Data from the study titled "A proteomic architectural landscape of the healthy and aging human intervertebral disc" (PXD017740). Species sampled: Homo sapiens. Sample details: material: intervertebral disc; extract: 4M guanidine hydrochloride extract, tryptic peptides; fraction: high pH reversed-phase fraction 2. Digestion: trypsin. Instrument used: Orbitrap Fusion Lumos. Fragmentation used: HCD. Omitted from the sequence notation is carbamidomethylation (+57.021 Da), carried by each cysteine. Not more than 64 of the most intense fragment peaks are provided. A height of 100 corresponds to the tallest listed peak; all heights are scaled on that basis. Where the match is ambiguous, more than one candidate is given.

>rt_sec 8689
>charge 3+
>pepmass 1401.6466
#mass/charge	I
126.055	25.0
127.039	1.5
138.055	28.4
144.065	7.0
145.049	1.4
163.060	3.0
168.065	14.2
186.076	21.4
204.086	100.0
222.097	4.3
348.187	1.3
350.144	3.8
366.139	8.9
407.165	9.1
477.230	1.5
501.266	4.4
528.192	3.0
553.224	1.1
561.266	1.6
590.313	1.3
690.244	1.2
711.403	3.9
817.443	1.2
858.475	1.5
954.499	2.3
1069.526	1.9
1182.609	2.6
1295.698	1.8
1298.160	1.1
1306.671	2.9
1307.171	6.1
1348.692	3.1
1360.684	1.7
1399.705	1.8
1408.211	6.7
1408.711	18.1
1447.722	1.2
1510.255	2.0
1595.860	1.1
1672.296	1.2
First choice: AFENVTDLQWLILDHNLLENSK carrying about 1591 Da of N-glycan of unsettled composition
Confidence in the match: 0.90
Competing matches: -
Measured neutral mass: 4201.918 Da
Peak identities:
138.055,oxonium HexNAc fragment
144.065,oxonium HexNAc fragment
168.065,oxonium HexNAc-2H2O
186.076,oxonium HexNAc-H2O
204.086,oxonium HexNAc
348.187,y3
366.139,oxonium HexHexNAc
477.230,y4
528.192,oxonium Hex2HexNAc
561.266,b5
590.313,y5
817.443,y7
954.499,y8
1069.526,y9
1182.609,y10
1295.698,y11
1306.671,Y0(2+)
1307.171,Y0(2+) M+1
1408.211,Y1(2+)
1408.711,Y1(2+) M+1